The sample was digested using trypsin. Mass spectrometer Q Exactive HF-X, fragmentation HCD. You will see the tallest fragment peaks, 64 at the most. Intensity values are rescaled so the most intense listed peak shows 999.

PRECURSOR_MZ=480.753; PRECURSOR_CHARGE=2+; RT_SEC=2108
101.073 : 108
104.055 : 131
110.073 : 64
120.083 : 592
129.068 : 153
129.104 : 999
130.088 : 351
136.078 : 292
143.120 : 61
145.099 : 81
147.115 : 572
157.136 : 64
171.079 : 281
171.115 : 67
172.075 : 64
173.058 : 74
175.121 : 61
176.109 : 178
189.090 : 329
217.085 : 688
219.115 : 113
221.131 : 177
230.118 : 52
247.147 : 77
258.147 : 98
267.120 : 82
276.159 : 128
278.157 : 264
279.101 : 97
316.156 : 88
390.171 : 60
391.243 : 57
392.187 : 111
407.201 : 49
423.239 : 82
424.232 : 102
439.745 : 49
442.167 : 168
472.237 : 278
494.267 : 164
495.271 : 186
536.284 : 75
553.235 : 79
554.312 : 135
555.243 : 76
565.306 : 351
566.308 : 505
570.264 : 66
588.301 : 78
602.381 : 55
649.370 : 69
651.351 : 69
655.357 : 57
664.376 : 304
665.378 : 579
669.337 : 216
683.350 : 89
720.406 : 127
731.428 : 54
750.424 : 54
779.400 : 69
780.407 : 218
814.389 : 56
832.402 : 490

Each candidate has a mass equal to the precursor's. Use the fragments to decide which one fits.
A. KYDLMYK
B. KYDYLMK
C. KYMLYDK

Answer: B
Matched b and y fragment ions: 6 for A, 10 for B and 5 for C.

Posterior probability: 0.99
Ion assignments: imm(M) = 104.055, y_1-18 = 129.104, y_1-17 = 130.088, imm(Y) = 136.078, y_1 = 147.115, y_2 = 278.157, b_3-17 = 390.171, y_3 = 391.243, int DYL = 392.187, b_3 = 407.201, int YDY = 442.167, p-17^2 = 472.237, b_4-17 = 553.235, y_4 = 554.312, b_4 = 570.264, a_5 = 655.357, y_5 = 669.337, b_5 = 683.350, b_6 = 814.389, y_6 = 832.402